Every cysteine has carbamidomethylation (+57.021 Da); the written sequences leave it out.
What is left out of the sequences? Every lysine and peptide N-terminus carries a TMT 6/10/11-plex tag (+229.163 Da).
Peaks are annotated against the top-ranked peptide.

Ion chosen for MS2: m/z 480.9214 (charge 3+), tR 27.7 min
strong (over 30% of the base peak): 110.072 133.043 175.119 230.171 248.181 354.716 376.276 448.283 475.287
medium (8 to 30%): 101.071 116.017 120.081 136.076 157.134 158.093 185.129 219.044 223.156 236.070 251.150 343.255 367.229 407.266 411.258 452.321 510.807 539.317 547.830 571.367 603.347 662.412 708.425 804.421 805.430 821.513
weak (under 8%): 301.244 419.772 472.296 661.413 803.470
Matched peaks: 101.071 = imm Q, 110.072 = imm H, 133.043 = imm C(cam), 230.171 = cleaved tag, 236.070 = y2+, 354.716 = b4++, 411.258 = b5++, 472.296 = b2+, 475.287 = b6++, 510.807 = b7++, 539.317 = b8++, 571.367 = b3+, 603.347 = b9++, 708.425 = b4+, 821.513 = b5+
Putative peptide: EIVHIQAGQCG
Certainty: 0.50
Other candidates: EIVHLQAGQCG, probability 0.50
The I/L forms fit the peaks equally well.
Precursor neutral mass: 1439.742 Da

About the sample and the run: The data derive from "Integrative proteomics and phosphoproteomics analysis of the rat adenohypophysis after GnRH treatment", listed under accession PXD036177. Sample: Rattus norvegicus. Sample details: material: adenohypophysis; multiplexed conditions: negative control and GnRH (gonadorelin) treated. Digestion protease: trypsin. Acquisition details: instrument Q Exactive HF, fragmentation HCD.